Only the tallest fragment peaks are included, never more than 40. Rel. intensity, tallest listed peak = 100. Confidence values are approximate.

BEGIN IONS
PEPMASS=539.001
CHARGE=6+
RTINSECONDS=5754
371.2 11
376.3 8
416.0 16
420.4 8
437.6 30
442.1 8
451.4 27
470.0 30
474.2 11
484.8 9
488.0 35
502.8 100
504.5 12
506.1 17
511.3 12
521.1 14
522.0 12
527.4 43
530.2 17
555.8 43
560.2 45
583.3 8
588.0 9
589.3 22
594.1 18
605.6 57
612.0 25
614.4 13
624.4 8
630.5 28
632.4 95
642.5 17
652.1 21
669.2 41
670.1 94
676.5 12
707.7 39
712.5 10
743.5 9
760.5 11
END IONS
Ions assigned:
451.4,y1
712.5,y4
632.4,b10(3+)
707.7,b12(3+)
Candidates: {"[+304.2071]-K[+304.2071]K[+304.2071]PAGPSVSELIVQAVSSSK[+304.2071]": "90%"}
Molecular formula: C120[13C]28H254N28[15N]8O41; Monoisotopic mass: 3227.9599 Da; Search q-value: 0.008; Source protein: Histone H1.1 (H1-1, P43275); Protein's organism: Mus musculus; Neutral mass: 3227.962 Da; Order taken from the database: K1-E10, V13-V16

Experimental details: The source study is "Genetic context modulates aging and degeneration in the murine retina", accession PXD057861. Source organism: Mus musculus. Sample details: material: retina; mixed conditions: nine mouse strains at 4, 12 and 18 months, both sexes, plus pooled carrier channel. The proteins were cleaved with trypsin. Tandem mass spectra were obtained on Orbitrap Eclipse by means of CID fragmentation. Fragment masses are of low resolution, good to about 0.5 m/z.